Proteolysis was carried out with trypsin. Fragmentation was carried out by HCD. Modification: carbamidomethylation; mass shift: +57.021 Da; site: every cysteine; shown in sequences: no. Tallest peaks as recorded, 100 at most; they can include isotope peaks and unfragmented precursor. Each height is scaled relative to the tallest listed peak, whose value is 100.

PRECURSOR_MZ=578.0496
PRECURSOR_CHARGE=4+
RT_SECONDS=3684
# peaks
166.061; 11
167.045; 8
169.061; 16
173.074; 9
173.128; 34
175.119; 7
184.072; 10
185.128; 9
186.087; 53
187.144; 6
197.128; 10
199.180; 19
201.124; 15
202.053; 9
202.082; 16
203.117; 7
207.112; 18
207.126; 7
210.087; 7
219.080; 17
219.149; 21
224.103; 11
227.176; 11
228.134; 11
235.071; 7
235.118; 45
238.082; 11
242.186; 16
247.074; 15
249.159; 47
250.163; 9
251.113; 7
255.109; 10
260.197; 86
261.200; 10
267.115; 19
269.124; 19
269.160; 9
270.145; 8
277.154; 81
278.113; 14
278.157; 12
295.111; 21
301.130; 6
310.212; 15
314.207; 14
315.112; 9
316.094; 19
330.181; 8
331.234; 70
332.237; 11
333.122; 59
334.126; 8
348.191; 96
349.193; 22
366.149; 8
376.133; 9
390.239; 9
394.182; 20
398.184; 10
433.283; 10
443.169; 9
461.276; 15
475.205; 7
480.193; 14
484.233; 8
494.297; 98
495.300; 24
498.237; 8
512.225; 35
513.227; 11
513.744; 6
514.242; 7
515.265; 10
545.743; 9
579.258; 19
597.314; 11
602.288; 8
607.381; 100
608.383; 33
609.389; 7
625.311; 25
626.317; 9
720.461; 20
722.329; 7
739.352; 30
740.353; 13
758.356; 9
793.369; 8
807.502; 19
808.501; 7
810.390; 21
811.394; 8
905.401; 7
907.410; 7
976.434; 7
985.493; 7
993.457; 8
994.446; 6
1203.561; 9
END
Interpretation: NAM[+15.9949]FVPHYNLNANSIIYALK, 50%; else NAM[+15.9949]FVPHYNLNANSILYALK, 50%
Leucine and isoleucine cannot be told apart here.
Annotation for the first candidate:
m/z 169.061: b2-NH3
m/z 186.087: b2
m/z 242.186: y2-H2O
m/z 260.197: y2
m/z 261.200: y2+i
m/z 269.124: b3-CH4SO
m/z 314.207: y3-NH3
m/z 315.112: b3-H2O
m/z 316.094: b3-NH3
m/z 331.234: y3
m/z 332.237: y3+i
m/z 333.122: b3
m/z 334.126: b3+i
m/z 348.191: int. IYA
m/z 349.193: int. IYA+i
m/z 366.149: int. AM[+15.9949]F
m/z 390.239: int. IIY
m/z 394.182: int. M[+15.9949]FV
m/z 398.184: b7-H2O(2+)
m/z 461.276: y8(2+)
m/z 480.193: b4
m/z 494.297: y4
m/z 495.300: y4+i
m/z 512.225: int. PHYN
m/z 513.227: int. PHYN+i
m/z 545.743: b9(2+)
m/z 602.288: b10(2+)
m/z 607.381: y5
m/z 608.383: y5+i
m/z 609.389: y5+2i
m/z 625.311: int. PHYNL
m/z 626.317: int. PHYNL+i
m/z 720.461: y6
m/z 739.352: int. PHYNLN
m/z 740.353: int. PHYNLN+i
m/z 807.502: y7
m/z 808.501: y7+i
m/z 976.434: b8
m/z 1203.561: b10